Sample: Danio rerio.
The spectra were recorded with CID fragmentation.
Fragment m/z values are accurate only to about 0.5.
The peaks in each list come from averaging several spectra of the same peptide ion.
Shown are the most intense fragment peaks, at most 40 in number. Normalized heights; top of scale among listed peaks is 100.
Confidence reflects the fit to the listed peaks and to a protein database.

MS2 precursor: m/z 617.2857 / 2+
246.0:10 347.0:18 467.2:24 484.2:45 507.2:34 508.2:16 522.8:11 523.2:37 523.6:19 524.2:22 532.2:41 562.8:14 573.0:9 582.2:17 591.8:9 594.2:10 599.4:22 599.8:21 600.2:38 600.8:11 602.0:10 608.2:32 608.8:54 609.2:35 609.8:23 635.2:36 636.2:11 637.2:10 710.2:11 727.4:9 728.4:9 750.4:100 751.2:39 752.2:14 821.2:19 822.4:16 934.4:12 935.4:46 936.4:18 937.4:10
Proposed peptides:
  GLQNADQC(cam)TAR | 99%
Molecular formula: C47H80N18O19S; Explained intensity: 56%
Peak assignments:
246.0 10 y2
347.0 18 y3
467.2 24 b5-NH3
484.2 45 b5
507.2 34 y4
508.2 16 unknown
522.8 11 unknown
523.2 37 unknown
523.6 19 unknown
524.2 22 unknown
532.2 41 y9++
562.8 14 unknown
573.0 9 unknown
582.2 17 b6-NH3
591.8 9 unknown
594.2 10 unknown
599.4 22 b6
599.8 21 unknown
600.2 38 unknown
600.8 11 unknown
602.0 10 unknown
608.2 32 parent-H2O++
608.8 54 unknown
609.2 35 parent-NH3++
609.8 23 unknown
635.2 36 y5
636.2 11 y5 13C
637.2 10 unknown
710.2 11 b7-NH3
727.4 9 b7
728.4 9 unknown
750.4 100 y6
751.2 39 unknown
752.2 14 unknown
821.2 19 y7
822.4 16 unknown
934.4 12 unknown
935.4 46 y8
936.4 18 y8 13C
937.4 10 unknown